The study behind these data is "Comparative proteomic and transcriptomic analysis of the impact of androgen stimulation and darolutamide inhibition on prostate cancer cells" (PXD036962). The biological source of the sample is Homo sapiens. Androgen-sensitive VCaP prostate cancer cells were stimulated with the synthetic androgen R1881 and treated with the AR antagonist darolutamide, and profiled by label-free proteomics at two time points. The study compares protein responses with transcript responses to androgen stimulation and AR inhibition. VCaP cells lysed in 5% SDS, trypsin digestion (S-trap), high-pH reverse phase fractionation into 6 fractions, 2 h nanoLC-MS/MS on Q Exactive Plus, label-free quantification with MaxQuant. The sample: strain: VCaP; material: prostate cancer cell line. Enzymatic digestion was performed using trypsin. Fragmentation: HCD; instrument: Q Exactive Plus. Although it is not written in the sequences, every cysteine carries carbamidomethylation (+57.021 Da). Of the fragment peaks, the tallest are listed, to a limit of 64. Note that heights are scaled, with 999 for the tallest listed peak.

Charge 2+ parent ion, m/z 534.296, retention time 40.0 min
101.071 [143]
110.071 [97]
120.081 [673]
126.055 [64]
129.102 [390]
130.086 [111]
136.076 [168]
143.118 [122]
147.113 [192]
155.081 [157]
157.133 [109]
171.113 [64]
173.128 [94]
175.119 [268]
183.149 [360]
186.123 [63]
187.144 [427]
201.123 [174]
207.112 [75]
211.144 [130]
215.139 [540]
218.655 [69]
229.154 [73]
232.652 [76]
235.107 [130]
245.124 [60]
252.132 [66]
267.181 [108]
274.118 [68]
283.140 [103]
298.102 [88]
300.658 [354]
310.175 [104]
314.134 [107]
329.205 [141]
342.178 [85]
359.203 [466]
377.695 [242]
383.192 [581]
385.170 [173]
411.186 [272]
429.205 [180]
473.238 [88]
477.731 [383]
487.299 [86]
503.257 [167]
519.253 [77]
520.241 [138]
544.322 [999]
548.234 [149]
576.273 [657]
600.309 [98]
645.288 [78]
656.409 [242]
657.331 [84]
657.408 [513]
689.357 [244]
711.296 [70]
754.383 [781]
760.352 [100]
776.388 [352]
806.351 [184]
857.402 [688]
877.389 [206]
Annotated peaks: 175.119 [y1+ +R], 359.203 [y3+ +PS], 487.299 [y4+ +K], 544.322 [y5+ +G], 657.408 [y6+ +I], 329.205 [y6++], 298.102 [b3+ +[Gln->pyro-Glu]-QAD], 411.186 [b4+ +I], 245.124 [y2-NH3+], 342.178 [y3-NH3+], 155.081 [a2+], 383.192 [a4+], 101.071 [imm(Q)]
Peptide call: [Gln->pyro-Glu]-QADIIGKPSR 90%
Formula: C46H78N14O15; Bonds covered: 6 of 9; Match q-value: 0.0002; Protein match: Glycerol-3-phosphate phosphatase (PGP, A6NDG6); Observed mass: 1066.577 Da; Order not shown by the fragments: Q1-D3, P8-S9
Probably mixed in: TLVPGPPGSSR (2+, m/z 534.30): 215.139 [b2+], 503.257 [y5+], 600.309 [y6+], 657.331 [y7+], 754.383 [y8+]